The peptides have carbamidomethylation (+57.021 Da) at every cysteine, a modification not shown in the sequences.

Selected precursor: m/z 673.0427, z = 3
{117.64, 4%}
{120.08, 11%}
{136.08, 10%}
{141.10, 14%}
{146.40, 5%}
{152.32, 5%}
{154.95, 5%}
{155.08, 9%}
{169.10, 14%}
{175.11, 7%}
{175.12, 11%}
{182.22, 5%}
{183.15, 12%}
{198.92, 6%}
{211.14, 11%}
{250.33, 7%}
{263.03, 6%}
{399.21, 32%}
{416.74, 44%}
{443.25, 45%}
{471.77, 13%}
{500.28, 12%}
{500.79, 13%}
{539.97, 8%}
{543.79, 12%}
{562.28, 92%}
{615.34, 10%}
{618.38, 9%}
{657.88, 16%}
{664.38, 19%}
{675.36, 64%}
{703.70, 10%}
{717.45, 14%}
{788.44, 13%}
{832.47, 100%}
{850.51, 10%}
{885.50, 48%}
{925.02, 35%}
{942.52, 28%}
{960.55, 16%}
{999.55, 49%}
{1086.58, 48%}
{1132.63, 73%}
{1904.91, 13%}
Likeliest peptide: PAPRPVVN(deam)VSGGPLLYSHR
Estimated confidence: 99%
Lower-ranked matches: none
Mods: deamidation on N8
Elemental formula: C91H145N27O25
Theoretical neutral mass: 2016.0905 Da
Intensity explained: 86%
Observed mass: 2016.106 Da
Peak labels: y1 175.12 | y3 399.21 | y4 562.28 | y5 675.36 | y6 788.44 | y7 885.50 | y7(2+) 443.25 | y8 942.52 | y8(2+) 471.77 | y9 999.55 | y9(2+) 500.28 | y10 1086.58 | y10(2+) 543.79 | y17(2+) 925.02 | b2 169.10 | b6 618.38 | b7 717.45 | b8 832.47 | b8(2+) 416.74 | b12 1132.63 | b13(2+) 615.34 | b10-18(2+) 500.79 | a2 141.10 | internal GP 155.08 | internal PL-28 183.15 | internal PL 211.14 | internal PRPVVN(deam) 664.38 | imm Y 136.08

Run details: Origin (species): Homo sapiens. Fragmentation was carried out by HCD.